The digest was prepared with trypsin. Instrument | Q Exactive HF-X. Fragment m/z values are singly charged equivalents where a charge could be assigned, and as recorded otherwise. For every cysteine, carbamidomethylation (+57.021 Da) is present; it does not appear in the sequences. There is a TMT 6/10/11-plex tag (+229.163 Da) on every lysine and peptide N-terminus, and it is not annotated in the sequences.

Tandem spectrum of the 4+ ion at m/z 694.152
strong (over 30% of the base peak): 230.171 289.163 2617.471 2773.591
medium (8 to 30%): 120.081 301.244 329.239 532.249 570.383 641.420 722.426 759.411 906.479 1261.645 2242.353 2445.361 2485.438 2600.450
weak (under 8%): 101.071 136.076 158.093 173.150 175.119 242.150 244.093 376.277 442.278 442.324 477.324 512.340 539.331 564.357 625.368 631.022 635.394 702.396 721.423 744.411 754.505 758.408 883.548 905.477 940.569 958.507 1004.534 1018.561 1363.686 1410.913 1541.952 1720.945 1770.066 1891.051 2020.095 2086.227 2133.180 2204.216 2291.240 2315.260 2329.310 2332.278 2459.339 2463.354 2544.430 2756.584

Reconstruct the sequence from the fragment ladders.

The neutral mass of the precursor (m/z 694.152, 4+) is 2772.579 Da.

y ions in order from the C-terminus, measured from water plus a proton (19.018):
y1 175.119: +156.101 = R
y? 289.163: +114.044 = a gap consistent with N, or G + G
y? 532.249: +243.086 = perhaps D + Q, or E + N, or G + W (order unknown)
y? 1004.534: +472.285 = perhaps D + K(+229.16) (order unknown)
y? 1363.686: +359.152 = residues left unassigned
y? 1720.945: +357.259 = K(+229.16)
y? 1891.051: +170.106 = perhaps A + V, or G + L/I (order unknown)
y? 2020.095: +129.044 = E
y? 2133.180: +113.085 = L/I
y? 2204.216: +71.036 = A
y? 2332.278: +128.062 = Q
y? 2445.361: +113.083 = L/I
Intact peptide (MH+) less the final y ion: 328.23 = V with the terminal +229.16

Reading from the N-terminal end, the b series starts at a proton (1.007):
b1 329.239: +328.232 = V with the terminal +229.16
b2 442.324: +113.085 = L/I
b3 570.383: +128.059 = Q
b4 641.420: +71.037 = A
b5 754.505: +113.085 = L/I
b6 883.548: +129.043 = E
b7 940.569: +57.021 = G
b9 1410.913: +470.344 = perhaps K(+229.16) + L/I (order unknown)
b10 1541.952: +131.039 = M
b12 1770.066: +228.114 = perhaps D + L/I, or E + V (order unknown)
b14 2242.353: +472.287 = perhaps D + K(+229.16) (order unknown)
b16 2485.438: +243.085 = perhaps D + Q, or E + N, or G + W (order unknown)
Remainder from the last b ion to MH+ minus water: 270.14 = perhaps N + R (order unknown)

Given the precursor mass, the b ion at 940.569 and the y ion at 1720.945 break bonds that are 113.08 apart: L/I

The steps fix VLQALEGLKM<228.114><472.287><243.085><114.044>R, where a mass stands for residues that they leave open. L is written for L/I.

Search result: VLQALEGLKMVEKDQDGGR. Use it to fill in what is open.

The gap of 228.114 is VE, calculated 228.111.
The gap of 472.287 is K[+229.1629]D, calculated 472.285.
The gap of 243.085 is QD, calculated 243.086.
The gap of 114.044 is GG, calculated 114.043.
Whole peptide: calculated 2772.578 Da, measured 2772.579.

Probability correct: 0.99
Interpreted peaks: 101.071 is imm Q; 158.093 is y1-NH3; 175.119 is y1; 230.171 is tag ion; 289.163 is y3; 301.244 is a1; 329.239 is b1; 442.324 is b2; 532.249 is y5; 570.383 is b3; 631.022 is y13³⁺; 641.420 is b4; 754.505 is b5; 883.548 is b6; 940.569 is b7; 1004.534 is y7; 1363.686 is y10; 1410.913 is b9; 1541.952 is b10; 1720.945 is y11; 1770.066 is b12; 1891.051 is y13; 2020.095 is y14; 2133.180 is y15; 2204.216 is y16; 2242.353 is b14; 2315.260 is y17-NH3; 2332.278 is y17; 2445.361 is y18; 2485.438 is b16; 2773.591 is precursor